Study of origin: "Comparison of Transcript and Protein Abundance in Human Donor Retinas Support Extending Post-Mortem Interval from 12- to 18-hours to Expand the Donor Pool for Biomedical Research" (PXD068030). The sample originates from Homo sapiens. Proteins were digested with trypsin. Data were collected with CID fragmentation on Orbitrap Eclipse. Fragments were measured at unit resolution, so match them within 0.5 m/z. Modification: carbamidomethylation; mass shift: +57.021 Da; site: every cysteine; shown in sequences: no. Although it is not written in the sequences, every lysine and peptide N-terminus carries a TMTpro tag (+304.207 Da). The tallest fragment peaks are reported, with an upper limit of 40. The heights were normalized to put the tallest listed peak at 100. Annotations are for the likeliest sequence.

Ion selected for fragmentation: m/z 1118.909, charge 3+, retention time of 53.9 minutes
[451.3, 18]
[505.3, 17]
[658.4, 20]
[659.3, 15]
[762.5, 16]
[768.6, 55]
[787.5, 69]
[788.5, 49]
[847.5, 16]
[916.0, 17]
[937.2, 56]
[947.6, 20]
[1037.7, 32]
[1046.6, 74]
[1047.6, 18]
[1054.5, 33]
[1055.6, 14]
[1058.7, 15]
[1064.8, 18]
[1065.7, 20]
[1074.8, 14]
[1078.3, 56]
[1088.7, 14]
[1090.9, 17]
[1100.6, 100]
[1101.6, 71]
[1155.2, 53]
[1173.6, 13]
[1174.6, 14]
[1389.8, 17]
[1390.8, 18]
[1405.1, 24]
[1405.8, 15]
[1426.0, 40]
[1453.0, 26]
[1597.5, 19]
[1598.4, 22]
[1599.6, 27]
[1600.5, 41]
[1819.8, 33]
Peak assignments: 451.3 [y1], 1046.6 [y7], 768.6 [y9(2+)], 947.6 [y13(2+)], 1090.9 [y16(2+)], 1426.0 [y21(2+)], 505.3 [b2], 762.5 [b4], 1174.6 [b7], 1819.8 [b14], 1155.2 [b16(2+)], 1453.0 [b22(2+)], 1047.6 [y7+i]
Assignment: AEPCPWEASEGGEDGKPAQEAVK (fairly high)
Modified residues: only the fixed ones
Formula: C127[13C]21H231N31[15N]6O48S
Calculated monoisotopic mass: 3353.7020 Da
Bond coverage: 7 of 22
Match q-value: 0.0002
Protein match: Probable G-protein coupled receptor 179 (GPR179, Q6PRD1)
Neutral mass: 3353.705 Da
Stretches of unproven order: A1-E2, P3-C4, P5-E7, A8-E10, G11-D14, G15-K16, P17-V22